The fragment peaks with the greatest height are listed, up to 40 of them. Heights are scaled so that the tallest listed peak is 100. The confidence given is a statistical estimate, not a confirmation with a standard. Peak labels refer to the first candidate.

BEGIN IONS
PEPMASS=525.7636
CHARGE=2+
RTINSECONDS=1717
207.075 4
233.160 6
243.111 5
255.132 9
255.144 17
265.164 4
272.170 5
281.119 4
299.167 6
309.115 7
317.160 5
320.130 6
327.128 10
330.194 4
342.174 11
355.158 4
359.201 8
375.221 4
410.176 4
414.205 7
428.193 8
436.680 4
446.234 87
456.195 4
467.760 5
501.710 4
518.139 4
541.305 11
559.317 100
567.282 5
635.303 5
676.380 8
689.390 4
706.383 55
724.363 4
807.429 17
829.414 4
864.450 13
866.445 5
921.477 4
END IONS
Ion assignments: y_2-17 (255.144) | y_2 (272.170) | b_4-18 (327.128) | y_3-17 (342.174) | y_3 (359.201) | y_4 (446.234) | y_5-18 (541.305) | y_5 (559.317) | y_6 (706.383) | y_7 (807.429) | y_8 (864.450) | y_9 (921.477)
Hits: {"EGGTFLSSPR": "high"}
Modified residues: none | Theoretical neutral mass: 1049.5142 Da | Precursor error: -1.5 ppm | Matched intensity: 71% | Bond coverage: 8 of 9

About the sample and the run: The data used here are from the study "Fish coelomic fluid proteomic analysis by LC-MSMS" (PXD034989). Cleaved with trypsin. Measured on timsTOF Pro.